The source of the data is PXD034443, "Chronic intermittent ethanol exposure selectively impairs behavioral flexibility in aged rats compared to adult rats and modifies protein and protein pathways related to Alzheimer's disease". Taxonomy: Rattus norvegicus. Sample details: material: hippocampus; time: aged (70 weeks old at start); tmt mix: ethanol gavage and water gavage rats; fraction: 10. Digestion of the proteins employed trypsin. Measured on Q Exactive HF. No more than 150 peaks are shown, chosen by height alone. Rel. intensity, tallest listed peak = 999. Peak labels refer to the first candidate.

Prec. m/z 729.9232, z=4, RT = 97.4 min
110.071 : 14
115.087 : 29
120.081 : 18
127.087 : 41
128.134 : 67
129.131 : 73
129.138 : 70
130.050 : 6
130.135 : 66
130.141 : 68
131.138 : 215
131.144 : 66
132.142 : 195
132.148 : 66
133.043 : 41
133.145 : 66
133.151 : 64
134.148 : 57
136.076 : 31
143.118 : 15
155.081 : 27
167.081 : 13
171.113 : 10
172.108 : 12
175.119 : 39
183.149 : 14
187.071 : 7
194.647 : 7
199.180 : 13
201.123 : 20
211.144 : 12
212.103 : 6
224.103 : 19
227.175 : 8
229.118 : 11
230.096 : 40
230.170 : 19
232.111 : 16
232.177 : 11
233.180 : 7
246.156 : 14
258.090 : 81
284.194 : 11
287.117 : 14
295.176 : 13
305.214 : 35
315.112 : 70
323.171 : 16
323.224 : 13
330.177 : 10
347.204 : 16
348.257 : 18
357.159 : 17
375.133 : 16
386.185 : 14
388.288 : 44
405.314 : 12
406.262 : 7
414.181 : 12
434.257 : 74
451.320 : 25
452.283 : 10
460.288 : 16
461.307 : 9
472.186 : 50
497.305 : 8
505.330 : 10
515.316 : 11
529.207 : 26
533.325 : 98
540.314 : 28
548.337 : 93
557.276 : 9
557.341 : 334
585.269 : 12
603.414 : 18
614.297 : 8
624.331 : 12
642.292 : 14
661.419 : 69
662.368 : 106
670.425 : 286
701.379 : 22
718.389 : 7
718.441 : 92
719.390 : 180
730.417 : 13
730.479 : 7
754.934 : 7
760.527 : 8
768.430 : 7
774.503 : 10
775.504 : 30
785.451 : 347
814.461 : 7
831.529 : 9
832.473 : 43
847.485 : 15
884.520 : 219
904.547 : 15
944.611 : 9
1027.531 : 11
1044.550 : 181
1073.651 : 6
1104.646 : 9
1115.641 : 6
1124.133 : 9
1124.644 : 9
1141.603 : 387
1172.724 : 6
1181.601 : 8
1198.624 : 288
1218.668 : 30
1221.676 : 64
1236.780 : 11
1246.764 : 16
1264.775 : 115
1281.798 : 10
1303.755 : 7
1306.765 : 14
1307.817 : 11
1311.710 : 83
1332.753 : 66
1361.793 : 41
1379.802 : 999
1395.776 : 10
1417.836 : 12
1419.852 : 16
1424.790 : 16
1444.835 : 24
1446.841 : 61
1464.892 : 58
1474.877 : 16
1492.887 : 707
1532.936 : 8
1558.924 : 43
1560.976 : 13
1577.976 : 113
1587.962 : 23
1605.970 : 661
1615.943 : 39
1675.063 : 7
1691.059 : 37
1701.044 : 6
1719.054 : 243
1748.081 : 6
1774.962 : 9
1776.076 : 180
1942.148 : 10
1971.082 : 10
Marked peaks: 175.119 -> y1; 246.156 -> y2; 347.204 -> y3; 460.288 -> y4; 557.341 -> y5; 670.425 -> y6; 785.451 -> y7; 884.520 -> y8; 1044.550 -> y9; 1141.603 -> y10; 1198.624 -> y11; 1311.710 -> y12; 1424.790 -> y13; 434.257 -> b1; 533.325 -> b2; 662.368 -> b3; 719.390 -> b4; 832.473 -> b5; 1264.775 -> b6; 1379.802 -> b7; 1492.887 -> b8; 1605.970 -> b9; 1719.054 -> b10; 1776.076 -> b11; 1124.133 -> b15^2; 330.177 -> y3-NH3; 540.314 -> y5-NH3; 768.430 -> y7-NH3; 1027.531 -> y9-NH3; 1181.601 -> y11-NH3; 515.316 -> b2-H2O; 701.379 -> b4-H2O; 814.461 -> b5-H2O; 1246.764 -> b6-H2O; 1361.793 -> b7-H2O; 1474.877 -> b8-H2O; 1587.962 -> b9-H2O; 1701.044 -> b10-H2O; 406.262 -> a1; 505.330 -> a2; 1236.780 -> a6; 1464.892 -> a8; 1577.976 -> a9; 1691.059 -> a10; 1748.081 -> a11; 127.087 -> int(GP-CO); 143.118 -> int(GL-CO); 155.081 -> int(GP); 171.113 -> int(GL); 183.149 -> int(LP-CO); 187.071 -> int(EG); 199.180 -> int(LL-CO); 201.123 -> int(VE-CO); 211.144 -> int(LP); 227.175 -> int(LL); 229.118 -> int(VE); 230.096 -> int(PC(cam)-CO); 258.090 -> int(PC(cam)); 284.194 -> int(LLG); 315.112 -> int(GPC(cam)); 357.159 -> int(PC(cam)V); 375.133 -> int(C(cam)VD); 414.181 -> int(GPC(cam)V); 472.186 -> int(PC(cam)VD); 548.337 -> int(K(tmtpro)D); 585.269 -> int(PC(cam)VDL); 603.414 -> int(GLK(tmtpro)); 661.419 -> int(LK(tmtpro)D); 718.441 -> int(GLK(tmtpro)D); 774.503 -> int(LK(tmtpro)DL); 133.043 -> immonium C(cam); 305.214 -> intact tag; 128.134 -> tag reporter; 129.131 -> tag reporter; 129.138 -> tag reporter; 130.135 -> tag reporter; 130.141 -> tag reporter; 131.138 -> tag reporter; 131.144 -> tag reporter; 132.142 -> tag reporter; 132.148 -> tag reporter; 133.145 -> tag reporter; 133.151 -> tag reporter; 134.148 -> tag reporter; 1124.644 -> b15^2 13C
Suggested sequence: (tmtpro)-EVEGLK(tmtpro)DLLLGPC(cam)VDLPLTAR, 0.99
Modifications: a TMTpro tag on the N-terminus, a TMTpro tag on K6 and carbamidomethylation on C13
Chemical formula: C118[13C]14H224N28[15N]4O38S
Mass error: -0.5 ppm
Backbone bonds with an ion: 20 of 20
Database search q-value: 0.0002
Observed mass: 2915.664 Da
Order not shown by the fragments: none